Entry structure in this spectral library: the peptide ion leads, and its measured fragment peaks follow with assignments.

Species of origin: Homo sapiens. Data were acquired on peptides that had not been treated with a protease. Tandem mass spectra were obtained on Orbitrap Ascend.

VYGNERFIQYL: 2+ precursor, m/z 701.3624
1401.756[0.166]; 1332.463[0.034]; 1303.651[0.048] [y10 isotope]; 1302.659[0.044] [y10]; 1270.616[0.078] [b10]; 1228.565[0.030]; 1198.515[0.031]; 1139.586[0.746] [y9]; 1122.555[0.044] [y9-NH3]; 1107.559[1.000] [b9];
1084.444[0.071]; 1079.567[0.119] [a9]; 1008.494[0.163]; 996.528[0.038]; 979.504[0.402] [b8]; 951.506[0.212] [a8]; 866.419[0.103] [b7]; 845.428[0.168]; 838.424[0.036] [a7]; 822.143[0.023];
817.435[0.026]; 719.348[0.068] [b6]; 627.805[0.024]; 586.783[0.041]; 583.250[0.025]; 564.272[0.023]; 555.246[0.050]; 539.137[0.022]; 537.236[0.055]; 504.747[0.053];
499.270[0.011]; 491.256[0.025]; 482.240[0.022]; 476.756[0.014]; 423.223[0.031] [y3]; 408.192[0.039]; 405.213[0.080] [y3-H2O]; 395.195[0.019]; 320.161[0.018] [b3]; 317.158[0.015];
304.416[0.016]; 295.165[0.285] [y2]; 293.131[0.019]; 293.112[0.035]; 278.139[0.019]; 277.119[0.016]; 263.139[0.093] [b2]; 261.063[0.016]; 249.160[0.038]; 247.108[0.029];
245.129[0.019] [b2-H2O]; 241.881[0.016]; 235.144[0.367] [a2]; 233.165[0.020]; 221.092[0.019] [int. YG]; 217.134[0.039]; 216.075[0.016]; 205.098[0.050]; 188.071[0.100]; 183.150[0.022];
182.081[0.044]; 179.390[0.017]; 166.086[0.020]; 165.055[0.016]; 164.013[0.015]; 163.112[0.035]; 136.076[0.772] [imm Y]; 132.102[0.026] [y1]; 129.156[0.017]; 129.102[0.035];
120.081[0.093] [imm F]; 119.049[0.041]; 110.071[0.025]
Confidence: confident, 99%

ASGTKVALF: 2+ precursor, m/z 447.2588
822.473[0.184] [y8]; 804.466[0.028] [y8-H2O]; 779.441[0.070]; 771.363[0.177]; 744.409[0.036]; 735.440[0.404] [y7]; 728.432[0.446] [b8]; 728.368[0.035]; 726.389[0.030]; 717.429[0.035] [y7-H2O];
710.422[0.169] [b8-H2O]; 700.441[0.035] [a8]; 692.401[0.029]; 683.417[0.029]; 657.393[0.251]; 639.382[0.068]; 615.347[0.598] [b7]; 609.346[0.220]; 597.337[0.093] [b7-H2O]; 587.353[0.052] [a7];
577.372[0.053] [y5]; 570.361[0.258]; 558.326[0.031]; 552.354[0.052]; 544.308[0.183] [b6]; 542.367[0.045]; 536.285[0.035]; 535.822[0.032]; 526.297[0.114] [b6-H2O]; 525.337[0.033];
513.342[0.053]; 512.294[0.031]; 473.272[0.057]; 471.292[0.030]; 457.278[0.116]; 455.264[0.035]; 445.241[0.041] [b5]; 442.274[0.032]; 439.267[0.041]; 439.232[0.027];
438.707[0.029]; 435.718[0.033]; 432.771[0.037]; 431.086[0.109]; 429.192[0.031]; 429.121[0.029]; 429.088[0.054]; 421.282[0.038]; 412.292[0.082] [int. KVAL]; 401.239[0.031];
389.565[0.033]; 388.087[0.203]; 386.239[0.076] [int. GTKV]; 373.202[0.037]; 368.230[0.028]; 365.140[0.034]; 361.026[0.332]; 359.028[0.097]; 353.177[0.030]; 346.064[0.347];
343.015[0.560]; 341.018[0.185]; 326.984[0.038]; 316.129[0.052]; 304.030[0.030]; 303.022[0.088]; 294.180[0.035]; 290.014[0.030]; 287.172[0.031] [int. GTK]; 279.170[0.105] [y2];
277.006[0.036]; 269.162[0.044] [int. GTK-H2O]; 260.106[0.028]; 245.129[0.029]; 235.119[0.038]; 230.150[0.029] [int. TK]; 225.043[0.039]; 223.064[0.060]; 221.093[0.129]; 207.113[0.092];
199.181[0.033]; 198.088[0.027] [b3-H2O]; 188.071[0.035]; 183.149[0.063]; 175.087[0.030]; 173.092[0.057]; 166.086[0.639] [y1]; 159.092[0.035]; 159.076[0.090] [b2]; 150.058[0.041];
149.045[0.138]; 149.023[0.169]; 136.076[0.177]; 135.027[0.030]; 131.081[0.182] [a2]; 129.102[0.179]; 120.081[1.000] [imm F]; 116.071[0.029]; 113.071[0.042]; 110.071[0.126]
Confidence: confident, 99%

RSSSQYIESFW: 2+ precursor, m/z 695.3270
1390.716[0.116]; 1185.554[0.617] [b10]; 1167.540[0.066] [b10-H2O]; 1157.556[0.498] [a10]; 1156.565[0.050]; 1038.487[0.560] [b9]; 1020.475[0.529] [b9-H2O]; 1010.491[0.197] [a9]; 951.454[0.551] [b8]; 950.484[0.056];
923.465[0.111] [a8]; 822.409[0.456] [b7]; 794.416[0.079] [a7]; 709.326[0.548] [b6]; 681.333[0.046] [a6]; 643.709[0.044]; 615.406[0.042]; 598.416[0.055]; 592.253[0.045]; 546.264[0.138] [b5];
539.142[0.043]; 440.027[0.035]; 435.229[0.041]; 411.709[0.068] [b7^2]; 397.711[0.048]; 352.166[0.194] [y2]; 346.141[0.059]; 341.167[0.034]; 329.253[0.032]; 313.194[0.031];
312.156[0.047]; 295.166[0.039]; 265.165[0.044]; 249.160[0.049]; 235.145[0.056]; 235.108[0.042] [int. SF]; 227.895[0.038]; 221.093[0.041]; 215.138[0.032]; 213.088[0.034];
207.113[0.125] [int. SF-CO]; 205.097[0.329] [y1]; 203.084[0.029]; 200.140[0.034]; 199.072[0.037]; 197.129[0.039]; 188.071[1.000]; 185.165[0.048]; 184.074[0.032]; 182.081[0.099];
179.341[0.030]; 177.113[0.027]; 166.087[0.049]; 165.055[0.056]; 163.112[0.027]; 162.273[0.028]; 159.091[0.171] [imm W]; 154.711[0.028]; 146.060[0.118]; 136.076[0.300] [imm Y];
135.022[0.028]; 132.081[0.030]; 130.066[0.028]; 129.102[0.066]; 120.081[0.581] [imm F]; 118.065[0.029]
Confidence: confident, 99%